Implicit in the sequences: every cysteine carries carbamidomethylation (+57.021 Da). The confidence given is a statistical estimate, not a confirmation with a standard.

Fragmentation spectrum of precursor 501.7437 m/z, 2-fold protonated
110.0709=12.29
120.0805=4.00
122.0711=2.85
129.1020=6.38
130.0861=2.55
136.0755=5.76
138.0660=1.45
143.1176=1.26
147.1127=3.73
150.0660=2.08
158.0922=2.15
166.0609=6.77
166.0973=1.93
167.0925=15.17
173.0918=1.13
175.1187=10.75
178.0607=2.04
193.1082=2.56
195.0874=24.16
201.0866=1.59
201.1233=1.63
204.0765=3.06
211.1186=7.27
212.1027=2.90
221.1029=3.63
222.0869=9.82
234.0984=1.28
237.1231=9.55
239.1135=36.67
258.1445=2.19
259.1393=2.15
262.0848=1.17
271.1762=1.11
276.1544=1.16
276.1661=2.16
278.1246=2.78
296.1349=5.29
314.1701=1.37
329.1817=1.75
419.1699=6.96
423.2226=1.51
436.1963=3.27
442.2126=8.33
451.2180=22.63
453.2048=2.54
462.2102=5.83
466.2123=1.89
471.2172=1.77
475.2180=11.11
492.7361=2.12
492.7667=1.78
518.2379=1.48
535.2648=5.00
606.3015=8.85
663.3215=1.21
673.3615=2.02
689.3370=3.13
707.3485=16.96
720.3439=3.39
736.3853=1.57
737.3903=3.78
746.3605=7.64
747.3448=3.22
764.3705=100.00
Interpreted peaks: 175.1187: y1+; 276.1661: y2+; 436.1963: y3+; 535.2648: y4+; 606.3015: y5+; 707.3485: y6+; 764.3705: y7+; 451.2180: y8++; 239.1135: b2+; 296.1349: b3+; 158.0922: y1-NH3+; 259.1393: y2-NH3+; 419.1699: y3-NH3+; 518.2379: y4-NH3+; 689.3370: y6-H2O+; 746.3605: y7-H2O+; 747.3448: y7-NH3+; 442.2126: y8-H2O++; 221.1029: b2-H2O+; 278.1246: b3-H2O+; 211.1186: a2+; 492.7361: precursor-H2O++; 167.0925: int(HG-CO); 173.0918: int(TA); 195.0874: int(HG); 262.0848: int(CT); 329.1817: int(GTAV); 110.0709: imm H
Best hit: THGTAVCTR, 99%
PTMs: only the fixed ones
Formula: C39H67N15O14S
Calculated mass: 1001.4713 Da
Mass error: +1.6 ppm
Explained intensity: 73%
Cleavages seen: 8 of 8
From protein: Fatty acid-binding protein, heart (FABP3, P05413)
Location: 119-127
Precursor neutral mass: 1001.473 Da
Residues whose order the peaks leave open: none

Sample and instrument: The material is from Homo sapiens. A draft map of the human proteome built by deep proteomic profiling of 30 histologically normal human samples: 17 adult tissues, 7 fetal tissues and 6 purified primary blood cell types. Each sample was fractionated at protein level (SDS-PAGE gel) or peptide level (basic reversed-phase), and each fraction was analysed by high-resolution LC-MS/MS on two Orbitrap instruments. Sample details: clinical group: histologically normal; time: adult; material: heart; extract: SDS-PAGE gel protein fractionation; method: gel fractionation, LTQ Orbitrap Elite; fraction: 21. MS2 fragmentation method: HCD.